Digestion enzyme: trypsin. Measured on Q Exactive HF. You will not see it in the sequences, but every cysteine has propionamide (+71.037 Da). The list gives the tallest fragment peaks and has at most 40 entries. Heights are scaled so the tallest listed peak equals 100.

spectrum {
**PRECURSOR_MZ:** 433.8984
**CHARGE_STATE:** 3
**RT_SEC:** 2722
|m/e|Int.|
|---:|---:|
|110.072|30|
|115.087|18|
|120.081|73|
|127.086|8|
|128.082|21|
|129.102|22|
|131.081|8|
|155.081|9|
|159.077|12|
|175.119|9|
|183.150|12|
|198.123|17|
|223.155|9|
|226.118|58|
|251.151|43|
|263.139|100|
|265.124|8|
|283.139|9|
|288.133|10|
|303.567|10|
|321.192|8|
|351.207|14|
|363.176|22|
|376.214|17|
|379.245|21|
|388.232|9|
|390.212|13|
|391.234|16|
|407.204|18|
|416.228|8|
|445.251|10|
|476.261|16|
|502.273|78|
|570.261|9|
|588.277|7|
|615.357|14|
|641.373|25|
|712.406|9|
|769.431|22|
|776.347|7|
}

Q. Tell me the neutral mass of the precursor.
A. 1298.673 Da, from (m/z − 1.00728) × 3.

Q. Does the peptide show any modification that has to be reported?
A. Modifications to report: none.

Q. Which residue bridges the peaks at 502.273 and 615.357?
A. The separation is 113.084, consistent with leucine or isoleucine (L/I) at residue mass 113.084.

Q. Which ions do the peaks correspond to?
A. 502.27 y5, 120.08 F immonium, 769.43 y8, 615.36 y6, 159.08 b2, 288.13 b3-H2O, 445.25 y4, 388.23 y3, 570.26 b6-H2O, 283.14 internal-PQG, 712.41 y7, 175.12 y1, 131.08 a2, 588.28 b6

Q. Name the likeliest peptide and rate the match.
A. ASFPQGPIGGVNR
Conf.: very high